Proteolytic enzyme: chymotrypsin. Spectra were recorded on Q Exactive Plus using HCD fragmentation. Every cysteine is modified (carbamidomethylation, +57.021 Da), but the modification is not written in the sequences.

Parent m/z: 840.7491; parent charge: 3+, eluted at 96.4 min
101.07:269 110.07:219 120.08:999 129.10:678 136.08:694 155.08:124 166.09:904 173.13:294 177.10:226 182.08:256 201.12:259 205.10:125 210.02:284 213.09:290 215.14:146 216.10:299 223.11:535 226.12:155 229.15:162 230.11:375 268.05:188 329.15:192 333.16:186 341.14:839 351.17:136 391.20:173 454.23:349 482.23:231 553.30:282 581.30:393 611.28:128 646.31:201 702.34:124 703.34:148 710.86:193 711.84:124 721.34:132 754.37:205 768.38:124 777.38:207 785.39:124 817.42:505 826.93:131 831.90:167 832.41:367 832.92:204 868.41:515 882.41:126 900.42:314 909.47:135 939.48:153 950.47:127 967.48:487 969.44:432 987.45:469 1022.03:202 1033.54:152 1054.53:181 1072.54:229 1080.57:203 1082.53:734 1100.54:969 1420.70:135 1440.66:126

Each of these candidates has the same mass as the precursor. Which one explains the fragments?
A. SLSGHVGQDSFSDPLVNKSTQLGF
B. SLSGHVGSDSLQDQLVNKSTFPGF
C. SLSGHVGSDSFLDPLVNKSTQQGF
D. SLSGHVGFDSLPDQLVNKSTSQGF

D: SLSGHVGFDSLPDQLVNKSTSQGF.

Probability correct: 99%
Fragment annotation:
120.08 immonium F
1100.54 b11
166.09 y1
341.14 int. PDQ
1082.53 b11-H2O
223.11 y2
868.41 y8
967.48 y9
987.45 b10
969.44 b10-H2O
581.30 b6
454.23 int. LPDQ
900.42 b9
216.10 int. SQ
173.13 a2
213.09 int. PD
101.07 immonium Q
201.12 b2
482.23 b5
1072.54 a11
110.07 immonium H
777.38 b15++
754.37 y7
1080.57 y10
710.86 y13++
333.16 y3-H2O
351.17 y3
1420.70 y13
826.93 b16++
882.41 b9-H2O
1440.66 b14
205.10 y2-H2O
711.84 b14-H2O++
768.38 b15-H2O++
785.39 b8
702.34 y13-NH3++